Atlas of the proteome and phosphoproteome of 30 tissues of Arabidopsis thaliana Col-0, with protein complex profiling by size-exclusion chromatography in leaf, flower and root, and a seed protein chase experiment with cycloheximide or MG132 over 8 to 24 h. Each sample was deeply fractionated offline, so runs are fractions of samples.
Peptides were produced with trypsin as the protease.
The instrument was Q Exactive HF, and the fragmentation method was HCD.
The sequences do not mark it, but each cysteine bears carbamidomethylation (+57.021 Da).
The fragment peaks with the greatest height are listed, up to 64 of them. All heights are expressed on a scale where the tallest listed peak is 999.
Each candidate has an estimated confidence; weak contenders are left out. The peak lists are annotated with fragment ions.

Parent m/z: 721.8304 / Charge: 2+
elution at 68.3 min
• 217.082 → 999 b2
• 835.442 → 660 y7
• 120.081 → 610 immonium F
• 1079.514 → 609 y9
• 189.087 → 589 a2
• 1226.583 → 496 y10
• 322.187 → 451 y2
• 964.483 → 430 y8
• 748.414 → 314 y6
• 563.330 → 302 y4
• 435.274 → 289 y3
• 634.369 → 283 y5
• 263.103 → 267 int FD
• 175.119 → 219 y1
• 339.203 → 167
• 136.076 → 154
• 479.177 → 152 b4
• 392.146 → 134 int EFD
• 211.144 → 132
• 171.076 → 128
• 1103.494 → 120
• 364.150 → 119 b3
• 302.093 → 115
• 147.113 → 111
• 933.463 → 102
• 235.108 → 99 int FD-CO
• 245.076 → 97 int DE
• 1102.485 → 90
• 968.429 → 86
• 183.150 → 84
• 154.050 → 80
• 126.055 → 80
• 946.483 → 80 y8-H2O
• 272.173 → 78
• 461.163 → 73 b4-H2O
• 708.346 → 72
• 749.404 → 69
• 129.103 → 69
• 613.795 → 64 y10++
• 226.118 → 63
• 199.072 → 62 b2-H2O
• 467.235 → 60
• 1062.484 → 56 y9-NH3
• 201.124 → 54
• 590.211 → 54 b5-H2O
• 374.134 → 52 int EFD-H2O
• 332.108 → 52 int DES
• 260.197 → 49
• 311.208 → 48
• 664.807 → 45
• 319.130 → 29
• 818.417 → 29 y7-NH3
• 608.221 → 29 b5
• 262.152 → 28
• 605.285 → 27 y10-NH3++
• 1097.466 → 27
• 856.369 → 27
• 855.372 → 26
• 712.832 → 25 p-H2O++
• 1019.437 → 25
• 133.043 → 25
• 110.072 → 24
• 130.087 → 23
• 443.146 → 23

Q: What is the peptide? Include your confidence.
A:
1) SEFDESNAQIFR, 0.99

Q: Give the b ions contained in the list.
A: b2, b3, b4 and b5.